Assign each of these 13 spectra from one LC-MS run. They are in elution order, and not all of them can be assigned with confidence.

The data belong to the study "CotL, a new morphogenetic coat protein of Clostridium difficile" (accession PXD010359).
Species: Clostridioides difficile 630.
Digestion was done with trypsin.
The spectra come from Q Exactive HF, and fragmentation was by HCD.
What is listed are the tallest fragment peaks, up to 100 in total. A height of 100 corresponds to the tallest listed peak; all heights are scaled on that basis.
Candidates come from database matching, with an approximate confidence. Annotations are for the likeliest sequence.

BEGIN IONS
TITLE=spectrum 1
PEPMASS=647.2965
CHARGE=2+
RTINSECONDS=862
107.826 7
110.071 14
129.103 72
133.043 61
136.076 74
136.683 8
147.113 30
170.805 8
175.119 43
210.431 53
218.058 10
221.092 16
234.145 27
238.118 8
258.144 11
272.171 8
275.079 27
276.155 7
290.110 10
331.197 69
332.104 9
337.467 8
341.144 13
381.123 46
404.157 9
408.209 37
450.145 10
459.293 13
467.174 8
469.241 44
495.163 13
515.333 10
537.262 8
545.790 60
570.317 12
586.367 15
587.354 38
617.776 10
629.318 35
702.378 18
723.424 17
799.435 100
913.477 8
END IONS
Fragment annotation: 147.113 = y1 +K; 234.145 = y2 +S; 331.197 = y3 +P; 459.293 = y4 +K; 587.354 = y5 +Q; 702.378 = y6 +N(+0.98); 799.435 = y7 +P; 913.477 = y8 +N; 537.262 = y9 2+ +C(+57.02); 221.092 = b2 +YG; 381.123 = b3 +C(+57.02); 495.163 = b4 +N; 129.103 = y1-H2O; 570.317 = y5-NH3; 467.174 = a4; 218.058 = internal GC(+57.02); 275.079 = internal C(+57.02)N; 332.104 = internal GC(+57.02)N; 341.144 = internal PN(+0.98)Q; 469.241 = internal PN(+0.98)QK; 133.043 = imm C(cam); 136.076 = imm Y
Shortlist:
1) YGC(+57.02)NPN(+0.98)QKPSK	probable
Precursor mass error: -2.7 ppm; Backbone bonds with an ion: 9 of 10

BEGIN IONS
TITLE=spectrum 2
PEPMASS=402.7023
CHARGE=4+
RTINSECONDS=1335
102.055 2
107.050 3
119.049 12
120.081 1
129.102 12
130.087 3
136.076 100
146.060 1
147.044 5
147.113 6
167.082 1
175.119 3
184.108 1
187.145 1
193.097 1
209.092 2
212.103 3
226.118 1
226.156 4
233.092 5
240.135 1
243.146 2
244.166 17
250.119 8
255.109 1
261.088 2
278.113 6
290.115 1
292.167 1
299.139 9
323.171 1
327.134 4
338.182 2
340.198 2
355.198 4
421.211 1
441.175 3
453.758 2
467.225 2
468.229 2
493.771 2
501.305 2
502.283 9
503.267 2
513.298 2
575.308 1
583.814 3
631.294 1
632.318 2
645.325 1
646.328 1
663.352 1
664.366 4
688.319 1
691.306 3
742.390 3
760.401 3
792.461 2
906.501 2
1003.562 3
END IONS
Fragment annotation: 147.113 = y1 +K; 244.166 = y2 +P; 501.305 = y4 +KE; 664.366 = y5 +Y; 792.461 = y6 +K; 906.501 = y7 +N; 453.758 = y7 2+; 1003.562 = y8 +P; 502.283 = y8 2+; 583.814 = y9 2+ +Y; 327.134 = b2 +YY; 441.175 = b3 +N; 129.102 = y1-H2O; 130.087 = y1-NH3; 226.156 = y2-H2O; 355.198 = y3-H2O; 493.771 = y8-NH3 2+; 632.318 = y10-NH3 2+; 299.139 = a2; 184.108 = internal PN-CO; 212.103 = internal PN; 243.146 = internal NK; 250.119 = internal YN-CO; 278.113 = internal YN; 292.167 = internal KY; 340.198 = internal PNK; 421.211 = internal YKE; 760.401 = internal PNKYKE; 102.055 = imm E; 136.076 = imm Y
Shortlist:
1) YYNYPNKYKEPK as its M+1 isotope	secure
Backbone bonds with an ion: 9 of 11

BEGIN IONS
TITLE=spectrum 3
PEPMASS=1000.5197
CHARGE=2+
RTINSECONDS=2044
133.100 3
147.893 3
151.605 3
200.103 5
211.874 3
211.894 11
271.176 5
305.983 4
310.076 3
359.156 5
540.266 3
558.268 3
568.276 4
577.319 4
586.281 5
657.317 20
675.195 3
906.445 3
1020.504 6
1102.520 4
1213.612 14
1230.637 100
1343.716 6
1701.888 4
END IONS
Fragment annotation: 577.319 = y4; 906.445 = y8; 1020.504 = y9 +N; 1230.637 = y11 +PI; 1343.716 = y12 +I; 1701.888 = y16; 200.103 = b3 +AAG; 586.281 = b7; 657.317 = b8 +A; 1213.612 = y11-NH3; 568.276 = b7-H2O; 359.156 = internal TGEA
Shortlist:
1) AAGVTGEAIPINGGTNHVH(+57.02)K	outside chance
2) AAGVTGEAIPINGGTNH(+57.02)VHK	outside chance

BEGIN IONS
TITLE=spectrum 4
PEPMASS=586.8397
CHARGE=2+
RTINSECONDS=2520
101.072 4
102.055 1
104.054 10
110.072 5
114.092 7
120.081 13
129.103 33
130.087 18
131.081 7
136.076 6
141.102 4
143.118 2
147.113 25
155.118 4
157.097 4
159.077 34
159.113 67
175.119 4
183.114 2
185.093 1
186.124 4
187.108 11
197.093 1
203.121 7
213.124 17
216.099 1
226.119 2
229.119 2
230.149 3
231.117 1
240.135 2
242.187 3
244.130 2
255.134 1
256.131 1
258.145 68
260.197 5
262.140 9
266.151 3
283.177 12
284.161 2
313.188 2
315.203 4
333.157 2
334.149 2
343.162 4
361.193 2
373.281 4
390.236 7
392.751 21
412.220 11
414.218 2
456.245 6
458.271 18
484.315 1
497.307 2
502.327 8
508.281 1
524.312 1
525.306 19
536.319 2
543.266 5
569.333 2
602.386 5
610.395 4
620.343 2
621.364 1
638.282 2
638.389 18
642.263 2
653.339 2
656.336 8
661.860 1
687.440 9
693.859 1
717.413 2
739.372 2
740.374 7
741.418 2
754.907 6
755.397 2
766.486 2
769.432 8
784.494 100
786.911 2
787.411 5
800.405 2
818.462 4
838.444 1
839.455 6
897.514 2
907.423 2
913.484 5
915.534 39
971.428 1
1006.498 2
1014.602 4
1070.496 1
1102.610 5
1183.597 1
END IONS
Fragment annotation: 147.113 = y1 +K; 260.197 = y2 +I; 373.281 = y3 +L; 502.327 = y4 +E; 687.440 = y5 +K(+57.02); 784.494 = y6 +P; 392.751 = y6 2+; 915.534 = y7 +M; 458.271 = y7 2+; 1014.602 = y8 +V; 536.319 = y9 2+ +G; 159.077 = b2 +TG; 258.145 = b3 +V; 800.405 = b7; 913.484 = b8 +L; 129.103 = y1-H2O; 130.087 = y1-NH3; 242.187 = y2-H2O; 484.315 = y4-H2O; 766.486 = y6-H2O; 240.135 = b3-H2O; 653.339 = b6-H2O; 131.081 = a2; 230.149 = a3; 157.097 = internal GV; 203.121 = internal VM-CO; 231.117 = internal VM; 283.177 = internal PK(+57.02); 412.220 = internal PK(+57.02)E; 414.218 = internal MPK(+57.02); 525.306 = internal PK(+57.02)EL; 638.389 = internal PK(+57.02)ELI; 102.055 = imm E; 104.054 = imm M
Shortlist:
1) TGVMPK(+57.02)ELIK	favoured

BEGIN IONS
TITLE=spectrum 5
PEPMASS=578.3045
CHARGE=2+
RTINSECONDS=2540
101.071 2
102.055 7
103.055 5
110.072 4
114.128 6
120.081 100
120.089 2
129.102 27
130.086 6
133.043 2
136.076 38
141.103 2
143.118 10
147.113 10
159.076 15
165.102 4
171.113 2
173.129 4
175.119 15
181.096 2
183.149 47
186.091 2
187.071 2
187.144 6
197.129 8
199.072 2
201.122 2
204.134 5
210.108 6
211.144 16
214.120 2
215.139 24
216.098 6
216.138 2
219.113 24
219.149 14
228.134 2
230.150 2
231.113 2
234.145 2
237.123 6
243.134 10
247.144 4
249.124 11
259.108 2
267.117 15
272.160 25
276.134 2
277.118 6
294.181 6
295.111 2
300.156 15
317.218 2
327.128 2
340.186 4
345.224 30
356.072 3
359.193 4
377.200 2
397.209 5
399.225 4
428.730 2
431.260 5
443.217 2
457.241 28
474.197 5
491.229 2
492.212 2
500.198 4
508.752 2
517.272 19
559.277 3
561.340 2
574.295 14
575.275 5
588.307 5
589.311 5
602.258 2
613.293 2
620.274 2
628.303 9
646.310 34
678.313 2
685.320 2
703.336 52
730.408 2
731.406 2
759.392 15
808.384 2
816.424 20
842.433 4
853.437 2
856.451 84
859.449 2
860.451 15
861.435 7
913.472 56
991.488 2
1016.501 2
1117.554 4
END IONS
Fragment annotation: 175.119 = y1 +R; 345.224 = y3 +GI; 517.272 = y4 +D(+57.02); 574.295 = y5 +G; 703.336 = y6 +E; 816.424 = y7 +I; 913.472 = y8 +P; 457.241 = y8 2+; 243.134 = b2 +IE; 340.186 = b3 +P; 685.320 = y6-H2O; 215.139 = a2; 300.156 = internal IEG; 397.209 = internal PIEG; 102.055 = imm E
Shortlist:
1) IEPIEGD(+57.02)GIR	uncertain
2) (+57.02)-IEPIEGDGIR	outside chance

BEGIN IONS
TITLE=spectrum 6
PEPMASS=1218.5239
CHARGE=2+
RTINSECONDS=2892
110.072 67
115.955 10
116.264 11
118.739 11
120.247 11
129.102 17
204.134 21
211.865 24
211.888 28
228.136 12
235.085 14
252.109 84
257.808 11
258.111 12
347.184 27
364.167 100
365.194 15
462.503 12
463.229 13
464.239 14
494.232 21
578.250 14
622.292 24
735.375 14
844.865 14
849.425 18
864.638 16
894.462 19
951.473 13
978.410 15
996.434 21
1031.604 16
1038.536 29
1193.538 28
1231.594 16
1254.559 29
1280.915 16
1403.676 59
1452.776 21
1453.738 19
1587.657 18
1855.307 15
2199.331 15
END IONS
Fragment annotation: 204.134 = y2 +GK; 364.167 = y3 +C(+57.02); 463.229 = y4 +V; 252.109 = b2 +HN; 365.194 = b3 +L; 494.232 = b4 +E; 622.292 = b5 +Q; 735.375 = b6 +L; 849.425 = b7 +N; 129.102 = y1-H2O; 978.410 = y9-NH3; 235.085 = b2-NH3; 347.184 = b3-H2O; 228.136 = internal NL; 110.072 = imm H
Shortlist:
1) HNLEQLNTMNEDGTMNEVC(+57.02)GK as its M+2 isotope	favoured
2) HNLEQLNTMN(+0.98)EDGTMNEVC(+57.02)GK as its M+1 isotope	outside chance
3) HNLEQLNTMNEDGTMN(+0.98)EVC(+57.02)GK as its M+1 isotope	outside chance

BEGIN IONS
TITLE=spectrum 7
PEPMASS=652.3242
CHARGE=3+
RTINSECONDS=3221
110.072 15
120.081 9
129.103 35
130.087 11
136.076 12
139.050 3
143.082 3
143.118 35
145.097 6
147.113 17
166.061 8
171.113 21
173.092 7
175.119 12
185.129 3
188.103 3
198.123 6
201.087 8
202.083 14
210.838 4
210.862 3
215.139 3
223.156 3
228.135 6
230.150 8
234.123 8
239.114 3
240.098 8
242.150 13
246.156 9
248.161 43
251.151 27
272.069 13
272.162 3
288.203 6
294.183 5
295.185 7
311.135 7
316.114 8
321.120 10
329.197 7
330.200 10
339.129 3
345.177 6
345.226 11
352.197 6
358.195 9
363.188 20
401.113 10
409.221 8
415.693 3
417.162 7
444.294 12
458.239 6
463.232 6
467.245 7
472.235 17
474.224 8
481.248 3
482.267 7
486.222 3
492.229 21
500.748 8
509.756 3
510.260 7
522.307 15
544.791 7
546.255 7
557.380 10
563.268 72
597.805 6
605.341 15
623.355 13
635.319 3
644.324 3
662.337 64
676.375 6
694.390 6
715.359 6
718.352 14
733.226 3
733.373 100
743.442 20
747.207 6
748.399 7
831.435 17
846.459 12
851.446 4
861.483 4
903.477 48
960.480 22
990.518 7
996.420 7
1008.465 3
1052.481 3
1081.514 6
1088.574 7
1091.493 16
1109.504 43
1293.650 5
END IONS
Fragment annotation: none made
Shortlist: unassigned

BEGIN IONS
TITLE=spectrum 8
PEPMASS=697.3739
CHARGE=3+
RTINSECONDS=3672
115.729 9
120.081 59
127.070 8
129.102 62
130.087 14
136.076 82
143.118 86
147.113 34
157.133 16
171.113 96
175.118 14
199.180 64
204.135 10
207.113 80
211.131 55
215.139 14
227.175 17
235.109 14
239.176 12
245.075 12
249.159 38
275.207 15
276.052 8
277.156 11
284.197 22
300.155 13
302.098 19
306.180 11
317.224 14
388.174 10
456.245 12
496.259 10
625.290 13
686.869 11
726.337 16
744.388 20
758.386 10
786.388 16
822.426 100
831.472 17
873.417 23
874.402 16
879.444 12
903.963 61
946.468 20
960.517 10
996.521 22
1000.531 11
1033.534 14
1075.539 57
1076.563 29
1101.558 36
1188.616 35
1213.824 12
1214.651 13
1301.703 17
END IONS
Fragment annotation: 147.113 = y1 +K; 275.207 = y2 +K; 831.472 = y6; 1075.539 = y8 +ED; 1188.616 = y9 +I; 1301.703 = y10 +L; 686.869 = y11 2+ +A; 744.388 = y12 2+ +D; 822.426 = y14 2+ +GV; 903.963 = y15 2+ +Y; 960.517 = y16 2+ +L; 171.113 = b2 +VA; 284.197 = b3 +L; 129.102 = y1-H2O; 130.087 = y1-NH3; 143.118 = a2; 199.180 = internal LI-CO; 227.175 = internal LI; 245.075 = internal ED; 249.159 = internal LY-CO; 277.156 = internal LY; 300.155 = internal DAL; 136.076 = imm Y
Shortlist:
1) VALYGVDALIEDK(+57.02)NEQKK	uncertain
2) VALYGVDALIEDKNE(+57.02)QKK	outside chance

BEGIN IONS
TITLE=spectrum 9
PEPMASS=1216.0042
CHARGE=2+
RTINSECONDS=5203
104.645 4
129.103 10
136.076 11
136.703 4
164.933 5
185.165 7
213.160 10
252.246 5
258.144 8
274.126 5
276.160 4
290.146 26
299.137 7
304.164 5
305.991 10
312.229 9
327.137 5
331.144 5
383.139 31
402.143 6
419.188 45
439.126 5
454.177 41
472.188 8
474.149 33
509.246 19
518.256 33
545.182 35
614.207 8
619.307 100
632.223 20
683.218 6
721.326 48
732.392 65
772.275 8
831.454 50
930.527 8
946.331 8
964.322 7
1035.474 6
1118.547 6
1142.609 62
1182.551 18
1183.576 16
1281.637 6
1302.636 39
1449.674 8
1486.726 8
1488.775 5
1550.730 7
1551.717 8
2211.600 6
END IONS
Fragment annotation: 290.146 = y2 +RD; 419.188 = y3 +E; 518.256 = y4 +V; 619.307 = y5 +T; 732.392 = y6 +I; 831.454 = y7 +V; 930.527 = y8 +V; 1142.609 = y10 +PD; 1302.636 = y11 +C(+57.02); 1449.674 = y12 +M(+15.99); 1550.730 = y13 +T; 274.126 = b2 +C(+57.02)I; 331.144 = b3 +G; 1486.726 = y13-CH4SO; 185.165 = internal VI-CO; 213.160 = internal VI; 312.229 = internal VVI; 472.188 = internal C(+57.02)PDV
Shortlist:
1) C(+57.02)IGC(+57.02)ASC(+57.02)ATM(+15.99)C(+57.02)PDVVITVERD as its M+1 isotope	probable
Backbone bonds with an ion: 13 of 20

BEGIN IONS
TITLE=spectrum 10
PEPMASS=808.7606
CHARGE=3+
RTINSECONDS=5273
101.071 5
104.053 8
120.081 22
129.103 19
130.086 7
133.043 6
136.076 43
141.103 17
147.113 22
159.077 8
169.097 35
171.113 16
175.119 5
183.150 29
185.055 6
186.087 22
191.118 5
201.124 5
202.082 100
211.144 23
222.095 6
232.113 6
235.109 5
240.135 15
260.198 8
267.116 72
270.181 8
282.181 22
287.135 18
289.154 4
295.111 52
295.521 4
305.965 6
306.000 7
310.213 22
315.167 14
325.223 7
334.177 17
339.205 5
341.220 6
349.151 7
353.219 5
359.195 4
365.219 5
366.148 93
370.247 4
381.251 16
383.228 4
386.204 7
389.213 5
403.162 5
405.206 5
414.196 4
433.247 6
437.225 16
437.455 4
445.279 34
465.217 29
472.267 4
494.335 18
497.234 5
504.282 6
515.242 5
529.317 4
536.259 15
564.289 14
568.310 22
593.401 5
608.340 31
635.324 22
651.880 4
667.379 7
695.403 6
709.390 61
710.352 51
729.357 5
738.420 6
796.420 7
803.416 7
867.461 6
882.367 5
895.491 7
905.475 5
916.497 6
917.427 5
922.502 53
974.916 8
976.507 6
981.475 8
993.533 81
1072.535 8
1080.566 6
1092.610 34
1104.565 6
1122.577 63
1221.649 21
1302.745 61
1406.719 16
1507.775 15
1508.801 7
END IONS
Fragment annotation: 147.113 = y1 +K; 260.198 = y2 +I; 445.279 = y4 +GQ; 608.340 = y5 +Y; 709.390 = y6 +T; 922.502 = y8 +NV; 993.533 = y9 +A; 1122.577 = y10 +E; 1221.649 = y11 +V; 1406.719 = y13 +GQ; 1507.775 = y14 +T; 295.111 = b2 +MY; 366.148 = b3 +A; 465.217 = b4 +V; 564.289 = b5 +V; 635.324 = b6 +A; 803.416 = b8 +PA; 916.497 = b9 +I; 129.103 = y1-H2O; 130.086 = y1-NH3; 370.247 = y3-H2O; 905.475 = y8-NH3; 976.507 = y9-NH3; 1104.565 = y10-H2O; 267.116 = a2; 437.225 = a4; 141.103 = internal AP-CO; 159.077 = internal TG; 169.097 = internal AP; 171.113 = internal AV; 186.087 = internal GQ; 201.124 = internal VT; 235.109 = internal YA; 240.135 = internal APA; 270.181 = internal AVV; 282.181 = internal PAI; 287.135 = internal TGQ; 315.167 = internal NVT; 334.177 = internal YAV; 339.205 = internal VAPA; 341.220 = internal AVVA; 349.151 = internal YGQ; 353.219 = internal APAI; 383.228 = internal PAIT; 386.204 = internal TGQV; 414.196 = internal GQVE; 433.247 = internal YAVV; 568.310 = internal PAITGQ; 101.071 = imm Q; 104.053 = imm M; 136.076 = imm Y
Shortlist:
1) MYAVVAPAITGQVEANVTYGQIK as its M+1 isotope	secure
Backbone bonds with an ion: 17 of 22

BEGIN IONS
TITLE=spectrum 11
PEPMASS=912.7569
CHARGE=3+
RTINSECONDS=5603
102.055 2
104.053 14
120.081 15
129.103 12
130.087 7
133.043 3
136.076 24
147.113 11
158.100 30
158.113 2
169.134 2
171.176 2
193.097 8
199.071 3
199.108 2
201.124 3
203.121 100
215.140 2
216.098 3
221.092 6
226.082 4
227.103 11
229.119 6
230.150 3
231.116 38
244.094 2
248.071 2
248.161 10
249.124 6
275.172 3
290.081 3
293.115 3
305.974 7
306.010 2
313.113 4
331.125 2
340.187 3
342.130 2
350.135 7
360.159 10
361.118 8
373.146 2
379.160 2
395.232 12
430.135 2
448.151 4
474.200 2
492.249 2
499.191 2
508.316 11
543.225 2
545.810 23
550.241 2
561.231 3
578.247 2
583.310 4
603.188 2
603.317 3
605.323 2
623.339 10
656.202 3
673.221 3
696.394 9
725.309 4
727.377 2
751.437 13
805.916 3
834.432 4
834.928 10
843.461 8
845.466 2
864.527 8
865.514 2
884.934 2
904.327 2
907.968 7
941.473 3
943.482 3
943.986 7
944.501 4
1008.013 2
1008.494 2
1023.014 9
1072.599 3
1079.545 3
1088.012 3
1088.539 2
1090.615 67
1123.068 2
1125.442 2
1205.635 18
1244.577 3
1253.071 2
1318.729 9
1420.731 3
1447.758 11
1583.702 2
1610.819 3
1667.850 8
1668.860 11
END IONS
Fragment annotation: 147.113 = y1 +K; 248.161 = y2 +T; 395.232 = y3 +F; 508.316 = y4 +I; 623.339 = y5 +D; 751.437 = y6 +K; 864.527 = y7 +I; 1090.615 = y9 +PE; 545.810 = y9 2+; 1205.635 = y10 +D; 603.317 = y10 2+; 1318.729 = y11 +L; 1447.758 = y12 +E; 1610.819 = y13 +Y; 805.916 = y13 2+; 1667.850 = y14 +G; 834.432 = y14 2+; 907.968 = y15 2+ +F; 943.482 = y16 2+ +A; 1008.013 = y17 2+ +E; 1088.012 = y18 2+ +C(+57.02); 1253.071 = y21 2+ +ENS; 231.116 = b2 +MV; 360.159 = b3 +E; 474.200 = b4 +N; 561.231 = b5 +S; 1125.442 = b10; 1244.577 = b21 2+; 129.103 = y1-H2O; 130.087 = y1-NH3; 230.150 = y2-H2O; 605.323 = y5-H2O; 1072.599 = y9-H2O; 543.225 = b5-H2O; 904.327 = b8-NH3; 203.121 = a2; 193.097 = internal GY-CO; 199.108 = internal PE-CO; 201.124 = internal VE-CO; 216.098 = internal EN-CO; 221.092 = internal GY; 226.082 = internal EN-H2O; 227.103 = internal PE; 229.119 = internal VE; 244.094 = internal EN; 248.071 = internal SC(+57.02); 249.124 = internal FT; 290.081 = internal C(+57.02)E; 293.115 = internal YE; 313.113 = internal ENS-H2O; 331.125 = internal ENS; 340.187 = internal PEI; 342.130 = internal DPE; 350.135 = internal GYE; 361.118 = internal C(+57.02)EA; 448.151 = internal SC(+57.02)EA; 583.310 = internal PEIKD; 696.394 = internal PEIKDI; 102.055 = imm E; 104.053 = imm M; 120.081 = imm F; 133.043 = imm C(cam); 136.076 = imm Y; 834.928 = y14 2+ isotope; 943.986 = y16 2+ isotope; 1668.860 = y14 isotope
Shortlist:
1) MVENSC(+57.02)EAFGYELDPEIKDIFTK as its M+1 isotope	secure
Backbone bonds with an ion: 20 of 22

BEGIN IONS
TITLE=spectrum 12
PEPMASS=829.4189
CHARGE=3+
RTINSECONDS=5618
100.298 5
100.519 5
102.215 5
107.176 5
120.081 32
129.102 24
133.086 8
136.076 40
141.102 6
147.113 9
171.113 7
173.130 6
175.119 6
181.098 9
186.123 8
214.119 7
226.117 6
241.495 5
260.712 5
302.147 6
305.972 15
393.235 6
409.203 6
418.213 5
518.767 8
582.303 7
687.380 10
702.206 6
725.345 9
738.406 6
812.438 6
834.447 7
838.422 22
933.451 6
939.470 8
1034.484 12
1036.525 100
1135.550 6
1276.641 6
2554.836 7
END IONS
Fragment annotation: 175.119 = y1 +R; 725.345 = y6; 838.422 = y7 +I; 939.470 = y8 +T; 1036.525 = y9 +P; 518.767 = y9 2+; 171.113 = b2 +LG; 1034.484 = b11-H2O; 186.123 = internal NV-CO; 214.119 = internal NV; 120.081 = imm F; 136.076 = imm Y
Shortlist:
1) LGGSSDASYLTIANVPTIC(+57.02)SFGVR as its M+1 isotope	probable
Backbone bonds with an ion: 6 of 23

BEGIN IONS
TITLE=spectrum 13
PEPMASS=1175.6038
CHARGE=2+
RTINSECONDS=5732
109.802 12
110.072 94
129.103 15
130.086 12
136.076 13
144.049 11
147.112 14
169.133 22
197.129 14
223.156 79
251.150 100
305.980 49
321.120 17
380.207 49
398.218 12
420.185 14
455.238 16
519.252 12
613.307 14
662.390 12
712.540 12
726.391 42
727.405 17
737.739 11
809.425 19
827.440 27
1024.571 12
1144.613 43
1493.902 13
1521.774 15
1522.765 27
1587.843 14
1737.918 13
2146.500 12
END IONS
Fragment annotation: 147.112 = y1 +K; 251.150 = b2 +HL; 398.218 = b3 +F; 455.238 = b4 +G; 613.307 = b6 +SA; 726.391 = b7 +I; 827.440 = b8 +T; 129.103 = y1-H2O; 130.086 = y1-NH3; 380.207 = b3-H2O; 809.425 = b8-H2O; 223.156 = a2; 169.133 = internal PV-CO; 197.129 = internal PV; 110.072 = imm H; 136.076 = imm Y
Shortlist:
1) HLFGSAITPVGC(+57.02)LDYTENILK as its M+2 isotope	probable
Backbone bonds with an ion: 7 of 20